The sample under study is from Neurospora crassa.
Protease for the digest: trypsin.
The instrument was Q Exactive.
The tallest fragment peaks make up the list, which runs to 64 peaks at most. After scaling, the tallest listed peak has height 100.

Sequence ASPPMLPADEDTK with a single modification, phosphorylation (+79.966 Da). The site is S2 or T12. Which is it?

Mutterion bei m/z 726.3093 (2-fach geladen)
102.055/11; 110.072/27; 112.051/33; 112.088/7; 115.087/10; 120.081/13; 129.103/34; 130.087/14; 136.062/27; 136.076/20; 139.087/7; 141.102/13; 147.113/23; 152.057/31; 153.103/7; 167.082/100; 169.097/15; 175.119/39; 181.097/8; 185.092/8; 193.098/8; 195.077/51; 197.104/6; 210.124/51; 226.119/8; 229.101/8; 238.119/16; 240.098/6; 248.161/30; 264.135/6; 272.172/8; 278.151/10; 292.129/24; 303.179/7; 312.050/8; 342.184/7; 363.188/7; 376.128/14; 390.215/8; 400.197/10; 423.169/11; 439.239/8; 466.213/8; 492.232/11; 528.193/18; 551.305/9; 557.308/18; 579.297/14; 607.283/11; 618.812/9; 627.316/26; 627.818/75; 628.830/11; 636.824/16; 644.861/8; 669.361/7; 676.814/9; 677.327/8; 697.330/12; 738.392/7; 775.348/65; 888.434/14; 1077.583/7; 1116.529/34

The residue carrying it is S2: AS(+79.97)PPMLPADEDTK. For y2 at 248.161, y7 at 775.348 and y10 at 1116.529, S2 gives a match and placement on T12 gives none.

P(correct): 99%
Annotated peaks: 102.055 = Imm-E | 129.103 = y1-18 | 130.087 = y1-17 | 147.113 = y1 | 238.119 = b3-98 | 248.161 = y2 | 342.184 = internal-PML | 363.188 = y3 | 439.239 = internal-PPML | 466.213 = b5-98 | 492.232 = y4 | 528.193 = internal-PADED | 579.297 = b6-98 | 677.327 = parent-98^2 | 775.348 = y7 | 888.434 = y8 | 1116.529 = y10